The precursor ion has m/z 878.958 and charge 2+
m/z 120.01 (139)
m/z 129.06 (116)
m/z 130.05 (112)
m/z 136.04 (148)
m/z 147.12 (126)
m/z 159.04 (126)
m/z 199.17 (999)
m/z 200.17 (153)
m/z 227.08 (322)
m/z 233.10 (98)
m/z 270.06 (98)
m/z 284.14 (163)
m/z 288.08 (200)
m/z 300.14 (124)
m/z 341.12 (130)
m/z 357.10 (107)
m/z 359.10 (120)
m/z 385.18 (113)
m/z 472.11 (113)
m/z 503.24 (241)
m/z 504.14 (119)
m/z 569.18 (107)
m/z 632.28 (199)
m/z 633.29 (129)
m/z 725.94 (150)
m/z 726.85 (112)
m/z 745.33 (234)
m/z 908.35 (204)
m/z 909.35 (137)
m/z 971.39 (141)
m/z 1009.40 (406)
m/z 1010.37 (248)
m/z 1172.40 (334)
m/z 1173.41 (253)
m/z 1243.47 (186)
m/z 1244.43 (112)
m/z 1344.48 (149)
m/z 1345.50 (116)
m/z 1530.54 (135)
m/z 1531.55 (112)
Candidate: IIGETAYTYLENLEK, 99%
Intensity explained: 69%
Species: Exaiptasia diaphana
Precursor neutral mass: 1755.901 Da
Matched peaks: 147.12 = y1, 503.24 = y4, 632.28 = y5, 745.33 = y6, 908.35 = y7, 1009.40 = y8, 1172.40 = y9, 1243.47 = y10, 1344.48 = y11, 1530.54 = y13, 227.08 = b2, 284.14 = b3, 129.06 = y1-H2O, 199.17 = a2, 385.18 = a4, 136.04 = imm(Y), 909.35 = y7 13C, 1010.37 = y8 13C, 1173.41 = y9 13C, 1244.43 = y10 13C, 1345.50 = y11 13C, 1531.55 = y13 13C

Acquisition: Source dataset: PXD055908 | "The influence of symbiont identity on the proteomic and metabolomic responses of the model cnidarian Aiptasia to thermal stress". The biological material was derived from Exaiptasia diaphana. Recorded for this sample: material: host tissue fraction (symbionts removed). Proteins were cut into peptides with trypsin. Instrument: Orbitrap Fusion Lumos, HCD. Fragments were measured at unit resolution, so match them within 0.5 m/z.